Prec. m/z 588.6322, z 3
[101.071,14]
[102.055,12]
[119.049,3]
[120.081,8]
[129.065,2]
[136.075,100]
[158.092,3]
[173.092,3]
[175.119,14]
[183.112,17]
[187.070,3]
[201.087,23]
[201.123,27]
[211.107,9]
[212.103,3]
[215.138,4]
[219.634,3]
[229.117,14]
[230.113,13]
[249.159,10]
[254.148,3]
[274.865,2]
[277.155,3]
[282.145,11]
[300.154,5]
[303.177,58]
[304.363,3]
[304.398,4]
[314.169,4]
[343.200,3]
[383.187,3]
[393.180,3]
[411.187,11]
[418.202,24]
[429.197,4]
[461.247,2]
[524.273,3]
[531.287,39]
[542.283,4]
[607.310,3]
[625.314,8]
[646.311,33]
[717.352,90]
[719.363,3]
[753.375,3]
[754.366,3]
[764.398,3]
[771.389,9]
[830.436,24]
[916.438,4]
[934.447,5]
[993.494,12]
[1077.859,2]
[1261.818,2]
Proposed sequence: EVAELTQYIADLDAGR
Confidence: 99%
Lower-ranked matches: none close
Monoisotopic mass: 1762.8737 Da
Precursor mass error: +0.6 ppm
Matched intensity: 91%
Backbone bonds with an ion: 12 of 15
Neutral mass: 1762.875 Da
Fragment matches:
- Imm-Q, 101.071
- a1, 102.055
- internal AG, 129.065
- Imm-Y, 136.075
- y1-NH3, 158.092
- internal AE-CO, 173.092
- y1, 175.119
- internal AD, 187.070
- internal AE, 201.087
- a2, 201.123
- b2-H2O, 211.107
- internal TQ-H2O, 212.103
- internal LT, 215.138
- b2, 229.117
- internal TQ, 230.113
- internal YI-CO, 249.159
- internal YI, 277.155
- b3-H2O, 282.145
- b3, 300.154
- y3, 303.177
- internal AEL, 314.169
- internal LTQ, 343.200
- b4-H2O, 411.187
- y4, 418.202
- b4, 429.197
- b5-H2O, 524.273
- y5, 531.287
- b5, 542.283
- b6-H2O, 625.314
- y6, 646.311
- y7, 717.352
- b7-H2O, 753.375
- b7-NH3, 754.366
- b7, 771.389
- y8, 830.436
- b8-H2O, 916.438
- b8, 934.447
- y9, 993.494

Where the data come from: The sample originates from Prorocentrum donghaiense. Recorded for this sample: material: cells (field phytoplankton); setting: coastal sea, dinoflagellate bloom area; extract: tryptic peptides, high-pH reversed-phase fraction. Protein cleavage by trypsin. Acquisition details: instrument Q Exactive HF, fragmentation HCD.